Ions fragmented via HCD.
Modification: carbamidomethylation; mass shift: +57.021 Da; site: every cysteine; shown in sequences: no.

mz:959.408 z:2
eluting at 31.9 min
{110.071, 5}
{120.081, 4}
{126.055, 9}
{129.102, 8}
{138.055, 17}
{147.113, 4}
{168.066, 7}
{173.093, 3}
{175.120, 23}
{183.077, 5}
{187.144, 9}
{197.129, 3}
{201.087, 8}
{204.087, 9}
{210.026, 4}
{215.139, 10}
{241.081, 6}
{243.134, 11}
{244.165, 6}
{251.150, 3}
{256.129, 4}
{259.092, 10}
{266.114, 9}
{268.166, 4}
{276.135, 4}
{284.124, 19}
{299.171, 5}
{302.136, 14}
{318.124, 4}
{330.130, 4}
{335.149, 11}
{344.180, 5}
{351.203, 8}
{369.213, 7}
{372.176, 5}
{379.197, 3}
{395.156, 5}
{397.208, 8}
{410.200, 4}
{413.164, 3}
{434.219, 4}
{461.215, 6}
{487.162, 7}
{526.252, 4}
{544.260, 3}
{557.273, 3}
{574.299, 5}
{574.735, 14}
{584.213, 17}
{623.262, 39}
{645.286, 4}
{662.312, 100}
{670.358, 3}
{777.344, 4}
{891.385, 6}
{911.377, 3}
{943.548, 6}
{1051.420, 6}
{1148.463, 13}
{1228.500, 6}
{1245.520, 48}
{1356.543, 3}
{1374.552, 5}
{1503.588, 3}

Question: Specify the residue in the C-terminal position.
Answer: The residue is arginine (R).

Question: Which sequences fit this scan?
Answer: {"EATLEEPPCNDPMVCR": "very high"}

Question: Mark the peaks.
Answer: a2 at 173.093 | y1 at 175.120 | b2-H2O at 183.077 | TL-CO internal at 187.144 | TL-H2O internal at 197.129 | b2 at 201.087 | TL internal at 215.139 | EE-H2O internal at 241.081 | LE internal at 243.134 | EE internal at 259.092 | b3-H2O at 284.124 | b3 at 302.136 | y2-NH3 at 318.124 | y2 at 335.149 | TLE internal at 344.180 | LEE internal at 372.176 | b4-H2O at 397.208 | y3 at 434.219 | PCND internal at 487.162 | b5-H2O at 526.252 | b5 at 544.260 | y9²⁺ at 574.735 | PPCND internal at 584.213 | y10²⁺ at 623.262 | y5-NH3 at 645.286 | y5 at 662.312 | y6 at 777.344 | y7 at 891.385 | y8 at 1051.420 | y9 at 1148.463 | y10-NH3 at 1228.500 | y10 at 1245.520 | y11-H2O at 1356.543 | y11 at 1374.552 | y12 at 1503.588

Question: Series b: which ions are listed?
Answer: b2, b3 and b5.

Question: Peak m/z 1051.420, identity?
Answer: m/z 1051.420 = y8; the last 8 residues (CNDPMVCR), charge 1+.

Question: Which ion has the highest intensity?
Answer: The signal at m/z 662.312 is annotated y5: the last 5 residues (PMVCR), charge 1+.

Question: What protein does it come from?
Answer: Cathepsin F (CTSF, Q9UBX1), residues 81 to 96.